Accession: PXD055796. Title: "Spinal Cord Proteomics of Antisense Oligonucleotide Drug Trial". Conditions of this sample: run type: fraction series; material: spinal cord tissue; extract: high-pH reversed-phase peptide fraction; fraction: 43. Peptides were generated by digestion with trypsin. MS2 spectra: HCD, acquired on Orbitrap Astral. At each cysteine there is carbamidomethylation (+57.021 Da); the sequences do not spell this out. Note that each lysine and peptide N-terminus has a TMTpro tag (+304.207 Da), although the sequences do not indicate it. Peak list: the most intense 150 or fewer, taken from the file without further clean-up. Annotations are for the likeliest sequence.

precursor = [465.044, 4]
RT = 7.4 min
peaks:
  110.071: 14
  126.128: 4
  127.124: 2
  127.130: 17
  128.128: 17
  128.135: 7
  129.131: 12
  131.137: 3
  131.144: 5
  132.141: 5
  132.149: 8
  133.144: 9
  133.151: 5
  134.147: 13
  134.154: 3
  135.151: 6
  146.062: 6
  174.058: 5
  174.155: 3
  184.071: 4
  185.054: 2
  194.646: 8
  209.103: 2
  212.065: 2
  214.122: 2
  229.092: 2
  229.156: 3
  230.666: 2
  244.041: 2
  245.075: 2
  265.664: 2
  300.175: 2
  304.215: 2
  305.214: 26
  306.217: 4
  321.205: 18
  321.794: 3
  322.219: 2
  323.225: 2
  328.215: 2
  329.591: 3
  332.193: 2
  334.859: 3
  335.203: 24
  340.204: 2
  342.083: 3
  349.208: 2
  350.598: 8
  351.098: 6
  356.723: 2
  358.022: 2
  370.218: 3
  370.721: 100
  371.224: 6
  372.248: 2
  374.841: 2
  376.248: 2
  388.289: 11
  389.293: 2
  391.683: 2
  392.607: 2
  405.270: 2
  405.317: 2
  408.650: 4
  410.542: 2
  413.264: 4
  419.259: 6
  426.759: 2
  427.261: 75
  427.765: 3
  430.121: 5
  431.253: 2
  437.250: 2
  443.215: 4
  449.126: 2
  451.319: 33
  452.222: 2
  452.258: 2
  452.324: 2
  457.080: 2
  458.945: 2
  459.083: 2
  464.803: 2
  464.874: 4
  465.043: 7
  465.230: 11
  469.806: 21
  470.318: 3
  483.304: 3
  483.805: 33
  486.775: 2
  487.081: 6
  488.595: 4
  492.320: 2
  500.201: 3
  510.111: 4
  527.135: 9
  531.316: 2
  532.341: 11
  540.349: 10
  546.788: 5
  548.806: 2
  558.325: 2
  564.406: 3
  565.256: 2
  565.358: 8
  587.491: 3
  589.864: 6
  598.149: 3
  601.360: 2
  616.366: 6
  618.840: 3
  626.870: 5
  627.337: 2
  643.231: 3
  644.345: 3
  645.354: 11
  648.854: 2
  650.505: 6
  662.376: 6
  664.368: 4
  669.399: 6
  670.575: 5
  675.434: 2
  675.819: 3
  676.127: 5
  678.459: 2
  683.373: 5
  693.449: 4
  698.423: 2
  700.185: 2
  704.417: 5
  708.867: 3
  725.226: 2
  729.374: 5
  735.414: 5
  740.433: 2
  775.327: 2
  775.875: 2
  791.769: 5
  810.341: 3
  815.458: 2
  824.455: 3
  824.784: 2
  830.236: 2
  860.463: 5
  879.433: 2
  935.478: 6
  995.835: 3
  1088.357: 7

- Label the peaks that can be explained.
  451.319 (y1 +K) | 565.358 (y2 +N) | 340.204 (y3++ +N) | 419.259 (b1 +N) | 532.341 (b2 +L) | 669.399 (b3 +H) | 335.203 (b3++) | 740.433 (b4 +A) | 370.721 (b4++) | 427.261 (b5++ +L) | 483.805 (b6++ +I) | 540.349 (b7++ +L) | 662.376 (y3-NH3) | 465.043 (precursor++++) | 209.103 (int(HA)) | 229.092 (int(NN)) | 110.071 (imm. H) | 305.214 (whole tag) | 126.128 (reporter ion) | 127.124 (reporter ion) | 127.130 (reporter ion) | 128.128 (reporter ion) | 128.135 (reporter ion) | 129.131 (reporter ion) | 131.137 (reporter ion) | 131.144 (reporter ion) | 132.141 (reporter ion) | 132.149 (reporter ion) | 133.144 (reporter ion) | 133.151 (reporter ion) | 134.147 (reporter ion) | 134.154 (reporter ion) | 135.151 (reporter ion) | 306.217 (whole tag 13C) | 371.224 (b4++ 13C) | 427.765 (b5++ 13C) | 452.324 (y1 13C)

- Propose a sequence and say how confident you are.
  NLHALILVNNK
How sure: 0.99
Alternative assignments: none

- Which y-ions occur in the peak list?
  y1, y2 and y3.

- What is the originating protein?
  Decorin (DCN, P07585), residues 106 to 116.

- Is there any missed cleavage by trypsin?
  It has none.

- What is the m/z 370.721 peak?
  The signal at m/z 370.721 corresponds to b4++, namely the first 4 residues (NLHA), charge 2+.